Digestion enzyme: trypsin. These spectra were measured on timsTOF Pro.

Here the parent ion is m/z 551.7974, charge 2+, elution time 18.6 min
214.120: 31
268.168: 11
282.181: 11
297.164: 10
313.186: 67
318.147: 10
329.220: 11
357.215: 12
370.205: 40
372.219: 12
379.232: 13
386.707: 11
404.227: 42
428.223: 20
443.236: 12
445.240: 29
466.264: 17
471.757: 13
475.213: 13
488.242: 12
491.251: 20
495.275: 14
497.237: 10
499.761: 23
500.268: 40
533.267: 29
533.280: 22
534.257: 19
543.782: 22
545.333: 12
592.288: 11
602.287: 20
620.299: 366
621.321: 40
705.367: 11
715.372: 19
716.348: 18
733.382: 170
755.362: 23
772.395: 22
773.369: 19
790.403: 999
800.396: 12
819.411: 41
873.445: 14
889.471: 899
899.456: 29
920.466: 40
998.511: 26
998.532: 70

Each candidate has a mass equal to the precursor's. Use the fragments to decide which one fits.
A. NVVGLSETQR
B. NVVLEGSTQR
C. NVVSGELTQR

The answer is NVVGLSETQR, option A.

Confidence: firm, 99%
Explained peaks:
m/z 790.403: y7
m/z 889.471: y8
m/z 620.299: y5
m/z 733.382: y6
m/z 313.186: b3
m/z 404.227: y3
m/z 370.205: b4
m/z 214.120: b2
m/z 533.267: y4
m/z 445.240: y8^2
m/z 772.395: y7-H2O
m/z 602.287: y5-H2O
m/z 715.372: y6-H2O
m/z 466.264: b5-NH3
m/z 357.215: internal VGLS